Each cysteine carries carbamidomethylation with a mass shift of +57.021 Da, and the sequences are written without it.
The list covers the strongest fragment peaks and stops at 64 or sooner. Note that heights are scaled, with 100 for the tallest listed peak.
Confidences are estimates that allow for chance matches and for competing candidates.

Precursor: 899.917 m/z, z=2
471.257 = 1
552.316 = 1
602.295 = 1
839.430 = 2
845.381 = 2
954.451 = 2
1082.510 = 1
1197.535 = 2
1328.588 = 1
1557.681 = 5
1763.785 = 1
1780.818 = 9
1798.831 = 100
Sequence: LQTQMDQDEGTK(+86.04)YR (40%)
Peak annotations:
1798.83: parent
1557.68: y(12)
954.45: y(7)
839.43: y(6)
845.38: b(7)
1197.54: y(9)
602.30: b(5)
1328.59: y(10)
471.26: b(4)
552.32: y(3)
1082.51: y(8)

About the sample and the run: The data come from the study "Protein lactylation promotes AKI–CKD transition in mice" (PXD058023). Origin (species): Mus musculus. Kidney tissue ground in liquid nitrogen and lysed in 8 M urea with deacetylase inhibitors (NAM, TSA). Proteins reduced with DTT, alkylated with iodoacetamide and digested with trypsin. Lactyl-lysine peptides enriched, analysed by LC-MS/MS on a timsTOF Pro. Experimental condition: material: kidney. Digested with trypsin. For these measurements the instrument was timsTOF Pro. Fragment m/z values are singly charged equivalents where a charge could be assigned, and as recorded otherwise.